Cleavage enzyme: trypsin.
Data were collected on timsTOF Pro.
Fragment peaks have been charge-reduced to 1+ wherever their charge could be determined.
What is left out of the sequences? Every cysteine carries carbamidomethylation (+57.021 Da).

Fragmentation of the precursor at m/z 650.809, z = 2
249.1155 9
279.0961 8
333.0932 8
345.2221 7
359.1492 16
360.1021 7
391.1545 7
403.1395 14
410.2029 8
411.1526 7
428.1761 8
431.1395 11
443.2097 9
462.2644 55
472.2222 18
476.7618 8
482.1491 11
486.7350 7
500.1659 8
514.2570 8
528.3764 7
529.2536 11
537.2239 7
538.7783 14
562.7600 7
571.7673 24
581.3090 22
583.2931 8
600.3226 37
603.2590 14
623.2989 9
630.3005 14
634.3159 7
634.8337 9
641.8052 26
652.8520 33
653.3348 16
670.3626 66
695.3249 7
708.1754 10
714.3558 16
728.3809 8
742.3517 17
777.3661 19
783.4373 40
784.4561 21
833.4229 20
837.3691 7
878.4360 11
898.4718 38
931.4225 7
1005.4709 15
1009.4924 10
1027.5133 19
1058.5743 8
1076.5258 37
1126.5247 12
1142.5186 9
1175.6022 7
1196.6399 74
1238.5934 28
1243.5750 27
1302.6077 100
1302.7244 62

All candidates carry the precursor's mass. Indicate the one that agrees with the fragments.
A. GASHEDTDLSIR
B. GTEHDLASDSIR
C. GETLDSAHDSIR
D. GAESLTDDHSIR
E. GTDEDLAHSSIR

E fits best.

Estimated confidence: 99%
What each peak is:
- 360.1021: int(DED)
- 403.1395: b4+
- 462.2644: y4+
- 500.1659: b5-H2O+
- 514.2570: y9++
- 562.7600: y10-H2O++
- 571.7673: y10++
- 581.3090: y5-H2O+
- 641.8052: prec-H2O++
- 653.3348: y6-NH3+
- 670.3626: y6+
- 783.4373: y7+
- 898.4718: y8+
- 1009.4924: y9-H2O+
- 1027.5133: y9+
- 1142.5186: y10+
- 1243.5750: y11+